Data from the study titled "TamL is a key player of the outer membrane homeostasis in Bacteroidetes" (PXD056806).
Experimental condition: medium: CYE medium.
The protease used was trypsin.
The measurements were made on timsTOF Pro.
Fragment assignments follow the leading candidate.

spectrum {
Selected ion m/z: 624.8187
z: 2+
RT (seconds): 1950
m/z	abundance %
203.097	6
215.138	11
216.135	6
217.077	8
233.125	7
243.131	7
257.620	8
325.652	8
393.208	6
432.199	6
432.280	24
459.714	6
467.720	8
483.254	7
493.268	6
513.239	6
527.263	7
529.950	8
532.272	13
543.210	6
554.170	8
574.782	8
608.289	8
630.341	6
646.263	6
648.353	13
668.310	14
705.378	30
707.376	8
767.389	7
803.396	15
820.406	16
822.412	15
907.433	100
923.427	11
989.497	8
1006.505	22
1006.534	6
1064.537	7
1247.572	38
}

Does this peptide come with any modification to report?
Yes. To be listed: deamidation on N5.

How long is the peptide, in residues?
12 residues long.

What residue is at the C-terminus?
Lysine, written K.

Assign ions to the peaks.
215.138 a2, 243.131 b2, 432.280 y4, 630.341 y6-H2O, 648.353 y6, 705.378 y7, 820.406 y8, 907.433 y9, 1006.505 y10

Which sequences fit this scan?
ELVSN[Deamidated]GTDATLK [secure]

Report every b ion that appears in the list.
b2.

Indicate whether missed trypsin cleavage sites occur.
Missed cleavages: none.

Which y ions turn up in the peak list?
y4, y6, y7, y8, y9 and y10.

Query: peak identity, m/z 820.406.
Ion y8 is the peak at m/z 820.406: the last 8 residues (NGTDATLK), charge 1+.